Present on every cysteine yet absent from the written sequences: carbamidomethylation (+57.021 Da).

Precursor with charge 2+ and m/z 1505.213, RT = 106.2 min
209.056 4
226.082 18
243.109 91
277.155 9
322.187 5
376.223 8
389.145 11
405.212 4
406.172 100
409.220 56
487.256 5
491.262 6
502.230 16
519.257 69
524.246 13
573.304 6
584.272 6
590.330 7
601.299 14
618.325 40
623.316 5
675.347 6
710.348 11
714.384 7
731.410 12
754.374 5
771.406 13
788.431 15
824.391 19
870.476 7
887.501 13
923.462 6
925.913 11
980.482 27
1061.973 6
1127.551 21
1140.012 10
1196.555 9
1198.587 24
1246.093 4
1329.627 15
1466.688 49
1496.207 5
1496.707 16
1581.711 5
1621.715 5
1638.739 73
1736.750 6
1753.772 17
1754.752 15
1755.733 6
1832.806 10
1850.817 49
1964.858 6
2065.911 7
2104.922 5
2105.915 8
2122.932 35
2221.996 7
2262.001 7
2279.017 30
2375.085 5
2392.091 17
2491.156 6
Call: NQYLVLGVGTNPN[Deamidated]GDHMAFGVNSVDSFR
Est. probability: 0.99
Alternative assignments: none found
PTMs: deamidation on N13
Bonds covered: 25 of 27
Ion assignments:
b2-NH3 226.082
b2 243.109
YL internal 277.155
y2 322.187
YLV internal 376.223
b3-NH3 389.145
QYL internal 405.212
b3 406.172
y3 409.220
a4 491.262
b4-NH3 502.230
b4 519.257
y4 524.246
a5 590.330
b5-NH3 601.299
b5 618.325
y5 623.316
y6 710.348
b6-NH3 714.384
b6 731.410
b7-NH3 771.406
b7 788.431
y7 824.391
b8-NH3 870.476
b8 887.501
y8 923.462
y17(2+) 925.913
y9 980.482
y20(2+) 1061.973
y10 1127.551
y22(2+) 1140.012
y23(2+) 1196.555
y11 1198.587
y24(2+) 1246.093
y12 1329.627
y13 1466.688
parent-H2O(2+) 1496.207
parent-NH3(2+) 1496.707
y14 1581.711
y15-NH3 1621.715
y15 1638.739
y16-NH3 1736.750
y16 1753.772
y17-H2O 1832.806
y17 1850.817
y18 1964.858
y19 2065.911
y20-H2O 2104.922
y20-NH3 2105.915
y20 2122.932
y21 2221.996
y22-NH3 2262.001
y22 2279.017
y23-NH3 2375.085
y23 2392.091
y24 2491.156

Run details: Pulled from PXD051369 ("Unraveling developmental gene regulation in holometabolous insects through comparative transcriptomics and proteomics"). Origin (species): Bombyx mori. The sample: material: whole animal; time: egg, freshly laid (white); stage: egg. The proteins were cleaved with trypsin. These are HCD spectra acquired on Orbitrap Exploris 480.